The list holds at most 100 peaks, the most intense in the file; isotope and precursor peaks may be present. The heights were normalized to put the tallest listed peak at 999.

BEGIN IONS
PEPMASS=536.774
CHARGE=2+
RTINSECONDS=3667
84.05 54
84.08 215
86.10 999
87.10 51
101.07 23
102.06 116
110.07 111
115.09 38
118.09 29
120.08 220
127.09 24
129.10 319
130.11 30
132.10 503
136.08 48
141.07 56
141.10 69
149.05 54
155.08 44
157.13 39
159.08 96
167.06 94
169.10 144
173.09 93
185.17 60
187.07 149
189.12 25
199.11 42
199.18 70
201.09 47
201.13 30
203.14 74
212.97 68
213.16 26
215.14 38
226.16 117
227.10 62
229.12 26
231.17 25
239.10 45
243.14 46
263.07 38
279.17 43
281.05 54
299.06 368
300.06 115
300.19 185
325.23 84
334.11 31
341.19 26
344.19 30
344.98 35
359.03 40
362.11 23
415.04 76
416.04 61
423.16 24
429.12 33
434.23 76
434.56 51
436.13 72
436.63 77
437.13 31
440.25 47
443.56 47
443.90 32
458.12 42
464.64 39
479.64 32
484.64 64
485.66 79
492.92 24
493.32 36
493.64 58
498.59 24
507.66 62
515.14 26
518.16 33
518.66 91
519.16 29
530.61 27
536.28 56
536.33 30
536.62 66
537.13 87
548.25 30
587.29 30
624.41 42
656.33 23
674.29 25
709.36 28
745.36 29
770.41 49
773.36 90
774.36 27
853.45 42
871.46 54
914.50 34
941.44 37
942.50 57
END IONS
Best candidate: GEM(+15.99)DPKVPAI
Confidence: secure
Mods: oxidation on M3
Formula: C46H77N11O16S
Theoretical neutral mass: 1071.5270 Da
Explained intensity: 39%
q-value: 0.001
Source protein: CREB-regulated transcription coactivator 2 (CRTC2, Q53ET0)
Location: 207-216
Species: Homo sapiens
Explained peaks:
  84.05 imm(E-H2O)
  84.08 imm(K-NH3)
  86.10 imm(L/I)
  87.10 imm(L/I) isotope
  102.06 imm(E)
  132.10 y1
  159.08 a2
  187.07 b2
  203.14 y2
  300.19 y3
  325.23 internal-PKV
  334.11 b3
  341.19 internal-DPK
  440.25 internal-DPKV
  493.32 internal-PKVPA
  624.41 y6
  674.29 b6
  709.36 b7-CH4SO
  745.36 a7
  773.36 b7
  774.36 b7 isotope
  941.44 b9

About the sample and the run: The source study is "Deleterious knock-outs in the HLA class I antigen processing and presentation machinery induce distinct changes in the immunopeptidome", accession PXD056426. Sampled organism(s): Homo sapiens. Sample conditions: strain: HAP1; material: cultured cells; extract: HLA class I immunopeptides (W6/32 immunoprecipitation). Protease: none. MS/MS on Q Exactive HF, fragmentation by HCD.